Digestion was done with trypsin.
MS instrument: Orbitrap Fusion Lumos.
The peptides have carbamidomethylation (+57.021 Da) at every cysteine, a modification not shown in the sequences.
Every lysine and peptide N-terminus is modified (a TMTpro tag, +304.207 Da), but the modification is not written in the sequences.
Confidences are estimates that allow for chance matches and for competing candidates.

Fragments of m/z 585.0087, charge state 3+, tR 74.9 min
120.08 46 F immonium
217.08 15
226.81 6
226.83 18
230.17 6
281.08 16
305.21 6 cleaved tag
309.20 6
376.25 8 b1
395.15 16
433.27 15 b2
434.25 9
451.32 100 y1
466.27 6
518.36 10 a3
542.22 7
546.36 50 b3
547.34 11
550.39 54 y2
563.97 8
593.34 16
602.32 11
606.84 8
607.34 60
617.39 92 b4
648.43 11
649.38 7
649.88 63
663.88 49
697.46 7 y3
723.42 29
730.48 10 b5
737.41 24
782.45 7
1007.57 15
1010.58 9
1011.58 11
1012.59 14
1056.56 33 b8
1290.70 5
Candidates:
#1 AGIALN[-17.0265]DNFVK | long shot
#2 AGIALNDN[-17.0265]FVK | long shot
Same sequence; the site is what is uncertain.
Measured neutral mass: 1752.004 Da